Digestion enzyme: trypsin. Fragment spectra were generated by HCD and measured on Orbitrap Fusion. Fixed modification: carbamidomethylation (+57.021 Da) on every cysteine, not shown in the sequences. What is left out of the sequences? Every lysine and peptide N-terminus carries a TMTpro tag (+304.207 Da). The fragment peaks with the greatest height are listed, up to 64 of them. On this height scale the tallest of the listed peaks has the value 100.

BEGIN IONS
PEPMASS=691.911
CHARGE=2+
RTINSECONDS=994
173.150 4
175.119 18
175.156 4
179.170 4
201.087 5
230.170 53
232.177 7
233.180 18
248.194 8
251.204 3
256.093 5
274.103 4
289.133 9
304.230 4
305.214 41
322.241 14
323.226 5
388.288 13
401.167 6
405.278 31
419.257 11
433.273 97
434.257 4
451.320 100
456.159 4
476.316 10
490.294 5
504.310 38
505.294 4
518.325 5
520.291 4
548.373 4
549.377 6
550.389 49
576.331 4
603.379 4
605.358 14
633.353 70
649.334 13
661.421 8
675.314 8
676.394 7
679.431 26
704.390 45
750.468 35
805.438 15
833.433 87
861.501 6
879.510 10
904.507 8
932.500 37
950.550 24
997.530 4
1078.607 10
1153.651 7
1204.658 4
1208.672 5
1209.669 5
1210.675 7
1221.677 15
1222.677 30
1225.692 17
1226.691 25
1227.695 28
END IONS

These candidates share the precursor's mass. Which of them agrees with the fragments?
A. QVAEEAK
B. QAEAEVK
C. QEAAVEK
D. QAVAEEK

Answer: B

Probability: 99%
Matched peaks: 201.09 internal-AE, 305.21 intact tag, 401.17 internal-AEAE, 405.28 a1, 433.27 b1, 451.32 y1, 476.32 a2, 504.31 b2, 550.39 y2, 605.36 a3, 633.35 b3, 661.42 y3-H2O, 676.39 a4, 679.43 y3, 704.39 b4, 750.47 y4, 805.44 a5, 833.43 b5, 861.50 y5-H2O, 879.51 y5, 904.51 a6, 932.50 b6, 950.55 y6